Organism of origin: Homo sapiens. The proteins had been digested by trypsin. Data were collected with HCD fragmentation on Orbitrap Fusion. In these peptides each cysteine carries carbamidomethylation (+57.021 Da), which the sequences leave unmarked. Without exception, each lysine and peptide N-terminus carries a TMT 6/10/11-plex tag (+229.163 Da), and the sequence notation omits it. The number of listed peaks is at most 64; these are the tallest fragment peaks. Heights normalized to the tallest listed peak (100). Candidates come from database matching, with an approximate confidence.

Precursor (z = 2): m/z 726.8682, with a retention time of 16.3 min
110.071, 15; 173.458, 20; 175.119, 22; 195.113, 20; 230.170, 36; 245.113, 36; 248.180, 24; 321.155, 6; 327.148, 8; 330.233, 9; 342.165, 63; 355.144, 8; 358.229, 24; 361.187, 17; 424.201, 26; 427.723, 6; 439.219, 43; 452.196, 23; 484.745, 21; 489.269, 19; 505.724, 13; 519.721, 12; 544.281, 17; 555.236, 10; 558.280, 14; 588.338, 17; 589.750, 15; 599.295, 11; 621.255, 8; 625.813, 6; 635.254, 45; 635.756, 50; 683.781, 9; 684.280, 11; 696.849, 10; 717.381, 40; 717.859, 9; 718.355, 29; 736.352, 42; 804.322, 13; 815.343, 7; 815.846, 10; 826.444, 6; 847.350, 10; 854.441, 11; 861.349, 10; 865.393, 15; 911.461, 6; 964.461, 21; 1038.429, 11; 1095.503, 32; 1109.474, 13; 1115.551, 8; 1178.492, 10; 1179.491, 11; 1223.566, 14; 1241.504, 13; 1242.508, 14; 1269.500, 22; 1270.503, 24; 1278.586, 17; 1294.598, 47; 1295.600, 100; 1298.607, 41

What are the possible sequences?
QMVEHGGFYR - near certain

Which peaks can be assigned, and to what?
110.071 (immonium H) | 175.119 (y1) | 230.170 (whole tag) | 321.155 (y2-NH3) | 330.233 (a1) | 358.229 (b1) | 427.723 (b5++) | 484.745 (b7++) | 489.269 (b2) | 558.280 (b8++) | 588.338 (b3) | 599.295 (y5) | 717.381 (b4) | 717.859 (parent-H2O++) | 718.355 (parent-NH3++) | 736.352 (y6) | 826.444 (a5) | 854.441 (b5) | 865.393 (y7) | 911.461 (b6) | 964.461 (y8) | 1095.503 (y9) | 1115.551 (b8)

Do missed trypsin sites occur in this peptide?
No missed sites.

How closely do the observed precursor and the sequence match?
Referenced to the computed m/z of 726.8664, the error is +2.5 ppm.